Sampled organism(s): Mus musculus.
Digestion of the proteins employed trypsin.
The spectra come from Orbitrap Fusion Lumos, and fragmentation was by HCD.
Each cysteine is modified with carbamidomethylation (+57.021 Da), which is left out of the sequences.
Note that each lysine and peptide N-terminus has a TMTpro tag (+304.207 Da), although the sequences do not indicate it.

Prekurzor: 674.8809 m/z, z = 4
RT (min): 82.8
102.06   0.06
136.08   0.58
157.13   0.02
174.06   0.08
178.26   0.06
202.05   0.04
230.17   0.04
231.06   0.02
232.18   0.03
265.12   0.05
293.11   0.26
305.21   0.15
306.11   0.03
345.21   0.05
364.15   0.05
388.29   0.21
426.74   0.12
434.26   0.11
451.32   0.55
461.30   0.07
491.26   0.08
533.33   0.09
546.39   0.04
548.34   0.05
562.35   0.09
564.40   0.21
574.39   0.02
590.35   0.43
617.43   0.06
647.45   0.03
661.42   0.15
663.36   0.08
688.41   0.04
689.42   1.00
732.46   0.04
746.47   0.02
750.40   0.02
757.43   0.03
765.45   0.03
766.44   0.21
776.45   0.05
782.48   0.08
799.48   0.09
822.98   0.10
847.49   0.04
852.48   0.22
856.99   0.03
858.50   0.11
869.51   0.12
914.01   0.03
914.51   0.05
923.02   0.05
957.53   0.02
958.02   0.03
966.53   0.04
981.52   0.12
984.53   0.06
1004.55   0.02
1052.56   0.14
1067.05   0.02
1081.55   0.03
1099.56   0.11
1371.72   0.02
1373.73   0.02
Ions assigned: 689.42 -> b4+ | 136.08 -> Y immonium | 451.32 -> y1+ | 590.35 -> b3+ | 293.11 -> internal YE | 852.48 -> b5+ | 564.40 -> y2+ | 766.44 -> y7++ | 305.21 -> tag ion | 661.42 -> a4+ | 1052.56 -> b7+ | 981.52 -> b6+ | 426.74 -> y4-NH3++ | 869.51 -> y4+ | 434.26 -> b1+ | 1099.56 -> y6+ | 858.50 -> y9++ | 822.98 -> y8++ | 799.48 -> b9++ | 562.35 -> a3+ | 533.33 -> b2+ | 663.36 -> internal KDD | 782.48 -> y3+ | 617.43 -> internal ALK | 984.53 -> y5+ | 102.06 -> E immonium | 914.51 -> b11++ | 265.12 -> internal YE-CO | 364.15 -> internal YEA | 923.02 -> y10++ | 776.45 -> internal LKDD | 548.34 -> internal KD | 546.39 -> y2-H2O+ | 966.53 -> y5-H2O+ | 732.46 -> internal ALKD | 765.45 -> y3-NH3+ | 757.43 -> y7-H2O++ | 856.99 -> b10++ | 1081.55 -> y6-H2O+ | 958.02 -> b12++ | 914.01 -> y10-H2O++ | 306.11 -> internal SW[+31.9898] | 231.06 -> internal DD | 1004.55 -> y11++ | 746.47 -> internal EALK | 750.40 -> internal KDDS | 1067.05 -> b13++
Plausible peptides: {"EVGVYEALKDDSW[+31.9898]LK": "90%"}
PTMs: dioxidation on W13 | Calculated mass: 2695.4890 Da | Mass error: +2.0 ppm | Bonds covered: 14 of 14